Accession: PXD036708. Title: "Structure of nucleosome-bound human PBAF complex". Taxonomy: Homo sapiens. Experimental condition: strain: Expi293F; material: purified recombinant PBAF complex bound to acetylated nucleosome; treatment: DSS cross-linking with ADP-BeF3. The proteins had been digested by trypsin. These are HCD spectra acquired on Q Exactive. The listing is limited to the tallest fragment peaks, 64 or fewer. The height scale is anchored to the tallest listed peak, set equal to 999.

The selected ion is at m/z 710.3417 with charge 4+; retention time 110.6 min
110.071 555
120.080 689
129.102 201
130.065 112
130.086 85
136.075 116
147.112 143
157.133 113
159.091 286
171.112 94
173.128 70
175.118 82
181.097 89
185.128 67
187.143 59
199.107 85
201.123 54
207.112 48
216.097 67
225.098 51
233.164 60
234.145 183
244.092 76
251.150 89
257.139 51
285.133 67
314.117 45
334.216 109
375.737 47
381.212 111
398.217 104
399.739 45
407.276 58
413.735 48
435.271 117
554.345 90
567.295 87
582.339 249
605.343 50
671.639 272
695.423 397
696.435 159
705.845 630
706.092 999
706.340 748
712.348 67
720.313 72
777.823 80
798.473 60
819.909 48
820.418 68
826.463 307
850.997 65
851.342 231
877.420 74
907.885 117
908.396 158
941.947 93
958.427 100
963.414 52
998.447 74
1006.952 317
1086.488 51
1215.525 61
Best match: ALLHFIMPTLFDSHEEFNEWFSK - very strong, 99%
Chemical formula: C135H188N30O36S
Mass error: -5.1 ppm
Neutral mass: 2837.338 Da
Cleavage: one end was not made by the enzyme
Peaks accounted for:
110.07  imm H
120.08  imm F
129.10  y1-H2O
130.09  y1-NH3
147.11  y1
157.13  a2
159.09  imm W
171.11  int. PT-CO
181.10  int. PT-H2O
185.13  b2
199.11  int. PT
216.10  int. NE-CO
225.10  int. SH
234.15  y2
244.09  int. NE
251.15  int. LH
257.14  int. HF-CO
285.13  int. HF
381.21  y3
398.22  int. LHF
407.28  a4
413.74  b7^2
435.27  b4
554.35  a5
567.30  y4
582.34  b5
671.64  y16^3
695.42  b6
705.85  p-H2O^4
706.09  p-NH3^4
706.34  p-NH3^4 M+1
720.31  y11^2
777.82  y12^2
798.47  a7
826.46  b7
958.43  y15^2
998.45  y16-NH3^2
1006.95  y16^2
1086.49  y8
1215.53  y9